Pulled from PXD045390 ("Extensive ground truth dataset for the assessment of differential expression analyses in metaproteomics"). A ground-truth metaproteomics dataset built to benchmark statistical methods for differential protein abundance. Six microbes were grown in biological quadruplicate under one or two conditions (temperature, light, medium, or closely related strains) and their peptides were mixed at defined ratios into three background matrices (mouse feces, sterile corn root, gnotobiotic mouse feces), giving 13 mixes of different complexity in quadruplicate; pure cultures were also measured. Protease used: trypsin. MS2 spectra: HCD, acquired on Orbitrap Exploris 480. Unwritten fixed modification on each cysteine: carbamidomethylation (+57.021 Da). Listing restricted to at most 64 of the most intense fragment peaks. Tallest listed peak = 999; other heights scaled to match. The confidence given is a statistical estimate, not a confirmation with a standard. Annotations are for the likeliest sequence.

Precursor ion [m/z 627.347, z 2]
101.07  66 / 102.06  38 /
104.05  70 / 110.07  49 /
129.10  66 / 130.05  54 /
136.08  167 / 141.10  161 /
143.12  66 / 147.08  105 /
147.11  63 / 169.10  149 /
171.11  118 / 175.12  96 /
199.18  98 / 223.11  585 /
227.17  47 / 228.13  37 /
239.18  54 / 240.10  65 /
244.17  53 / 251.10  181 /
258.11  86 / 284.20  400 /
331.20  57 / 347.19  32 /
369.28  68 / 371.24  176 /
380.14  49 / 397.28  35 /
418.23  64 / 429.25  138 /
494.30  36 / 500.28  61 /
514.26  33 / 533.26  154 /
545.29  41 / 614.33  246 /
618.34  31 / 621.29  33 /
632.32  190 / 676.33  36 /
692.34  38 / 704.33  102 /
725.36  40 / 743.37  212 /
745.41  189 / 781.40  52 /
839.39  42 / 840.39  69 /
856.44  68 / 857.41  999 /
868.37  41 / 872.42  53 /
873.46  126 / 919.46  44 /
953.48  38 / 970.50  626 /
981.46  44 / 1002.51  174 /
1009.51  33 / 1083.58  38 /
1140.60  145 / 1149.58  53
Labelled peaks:
175.12: y1 +R
371.24: y3 +PV
500.28: y4 +E
614.33: y5 +N
743.37: y6 +E
857.41: y7 +N
970.50: y8 +I
1083.58: y9 +I
1140.60: y10 +G
171.11: b2 +LG
284.20: b3 +I
397.28: b4 +I
725.36: y6-H2O
839.39: y7-H2O
840.39: y7-NH3
494.30: b5-NH3
143.12: a2
369.28: a4
618.34: parent-H2O^2
199.18: int. II-CO
227.17: int. II
228.13: int. IN
102.06: immonium E
Rank 1: LGIINENEPVR
How sure: confident, 99%
Intensity explained: 49%
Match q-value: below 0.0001
Observed mass: 1252.679 Da
Likely interfering peptide: SYEQLVDAAEK (2+, m/z 626.81): y1 147.11, b2 251.10, y3 347.19, b3 380.14, y4 418.23, y5 533.26, b5 621.29, y6 632.32, y7 745.41, y9 1002.51